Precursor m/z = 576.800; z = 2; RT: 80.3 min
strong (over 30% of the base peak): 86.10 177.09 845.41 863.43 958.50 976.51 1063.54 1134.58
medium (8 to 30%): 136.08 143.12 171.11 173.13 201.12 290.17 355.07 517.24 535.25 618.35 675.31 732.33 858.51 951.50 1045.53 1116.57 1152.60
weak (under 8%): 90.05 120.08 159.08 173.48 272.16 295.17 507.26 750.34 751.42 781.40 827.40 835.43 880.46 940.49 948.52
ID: GLGSGYGTGLLSA - 99%
Elemental formula: C50H81N13O18
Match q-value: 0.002
Organism: Homo sapiens
Measured neutral mass: 1151.585 Da
Residues the ladder does not order: G1-L2, G3-G5, G7-G9
Identified fragments: 90.05 y1 +A; 177.09 y2 +S; 290.17 y3 +L; 618.35 y7; 781.40 y8 +Y; 171.11 b2 +GL; 535.25 b6; 750.34 b9 +GTG; 863.43 b10 +L; 976.51 b11 +L; 1063.54 b12 +S; 159.08 y2-H2O; 272.16 y3-H2O; 517.24 b6-H2O; 675.31 b8-H2O; 732.33 b9-H2O; 845.41 b10-H2O; 958.50 b11-H2O; 1045.53 b12-H2O; 143.12 a2; 507.26 a6; 835.43 a10; 948.52 a11; 173.13 int LS-CO; 201.12 int LS; 86.10 immonium L/I; 136.08 immonium Y

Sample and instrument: Source organism: Homo sapiens. Sample conditions: run type: fraction series; strain: SK-N-MC expressing HLA-A*02:01; material: cells; health: Ewing sarcoma; treatment: untreated; extract: HLA class I peptides (bb7.2 immunoprecipitation); fraction: 2. The analysis was done without digesting the sample with a protease. Acquisition was done on Orbitrap Fusion.